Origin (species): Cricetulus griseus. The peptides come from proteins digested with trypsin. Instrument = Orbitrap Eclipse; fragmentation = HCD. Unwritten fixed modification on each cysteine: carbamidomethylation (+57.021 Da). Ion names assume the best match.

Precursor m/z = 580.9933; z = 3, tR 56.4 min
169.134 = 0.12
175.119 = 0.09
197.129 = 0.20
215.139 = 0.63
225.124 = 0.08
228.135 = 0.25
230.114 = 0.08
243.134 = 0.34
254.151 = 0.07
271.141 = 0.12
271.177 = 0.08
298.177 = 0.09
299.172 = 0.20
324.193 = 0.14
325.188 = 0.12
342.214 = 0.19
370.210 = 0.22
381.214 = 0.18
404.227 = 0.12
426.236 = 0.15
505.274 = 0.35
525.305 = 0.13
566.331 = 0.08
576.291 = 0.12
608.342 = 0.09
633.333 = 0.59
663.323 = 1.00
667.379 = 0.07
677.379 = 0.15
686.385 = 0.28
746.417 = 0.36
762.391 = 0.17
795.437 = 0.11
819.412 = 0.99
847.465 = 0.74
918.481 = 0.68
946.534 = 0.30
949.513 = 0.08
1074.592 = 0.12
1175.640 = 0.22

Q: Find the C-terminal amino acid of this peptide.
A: R, that is, arginine.

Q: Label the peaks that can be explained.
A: 169.13 = internal-PV-CO, 175.12 = y1, 197.13 = internal-PV, 215.14 = internal-TL, 228.14 = b3, 230.11 = internal-TQ, 271.18 = a4, 298.18 = internal-PVT, 299.17 = b4, 342.21 = a5, 370.21 = b5, 404.23 = y3, 426.24 = internal-PVTQ, 505.27 = y4, 525.31 = internal-PVTQV, 566.33 = b7, 633.33 = y5, 667.38 = b8, 677.38 = y12-H2O++, 686.39 = y12++, 746.42 = y6, 795.44 = b9, 847.47 = y7, 946.53 = y8, 1074.59 = y9, 1175.64 = y10

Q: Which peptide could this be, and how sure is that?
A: AGVAAPVTQVTLQTTQR
Estimated confidence: confident, 99%
Looks chimeric with: EIVGVSTNWR (2+), giving 243.13 = b2, 576.29 = y4, 663.32 = y5, 762.39 = y6, 819.41 = y7, 918.48 = y8